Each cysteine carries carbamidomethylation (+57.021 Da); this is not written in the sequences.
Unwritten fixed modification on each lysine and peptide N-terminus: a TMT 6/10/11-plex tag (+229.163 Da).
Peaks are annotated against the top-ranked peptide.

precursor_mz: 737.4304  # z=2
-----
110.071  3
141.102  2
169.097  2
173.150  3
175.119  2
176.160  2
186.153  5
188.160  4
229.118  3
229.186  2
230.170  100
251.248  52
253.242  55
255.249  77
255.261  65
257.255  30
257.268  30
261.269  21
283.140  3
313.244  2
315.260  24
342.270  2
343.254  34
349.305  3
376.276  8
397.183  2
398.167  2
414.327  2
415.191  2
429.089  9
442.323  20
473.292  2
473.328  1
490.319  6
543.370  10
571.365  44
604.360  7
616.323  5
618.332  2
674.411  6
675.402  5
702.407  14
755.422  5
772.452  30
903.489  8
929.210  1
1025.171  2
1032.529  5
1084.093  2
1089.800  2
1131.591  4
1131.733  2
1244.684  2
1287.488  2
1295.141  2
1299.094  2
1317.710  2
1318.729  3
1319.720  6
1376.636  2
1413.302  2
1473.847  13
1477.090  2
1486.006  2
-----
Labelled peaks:
376.276	y1 +K
490.319	y2 +N
604.360	y3 +N
675.402	y4 +A
772.452	y5 +P
903.489	y6 +M
1032.529	y7 +E
1131.591	y8 +V
343.254	b1 +I
442.323	b2 +V
571.365	b3 +E
702.407	b4 +M
473.292	y2-NH3
755.422	y5-NH3
315.260	a1
414.327	a2
543.370	a3
674.411	a4
1473.847	p
283.140	int. PAN
397.183	int. PANN
230.170	whole tag
Best match: IVEMPANNK [0.99]
Share of listed intensity explained: 45%; Cleavages seen: 8 of 8; Measured neutral mass: 1472.846 Da

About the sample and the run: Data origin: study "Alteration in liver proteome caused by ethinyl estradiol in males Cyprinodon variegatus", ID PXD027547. The sample material stems from Cyprinodon variegatus. The sample: run type: fraction series; material: liver; sex: male; TMT mix: 5 ethinyl estradiol 100 ng/L pools and 5 solvent control (DMSO) pools; time: 7 days exposure. Proteins were digested with trypsin. The mass spectrometer used for acquisition was LTQ Orbitrap Elite.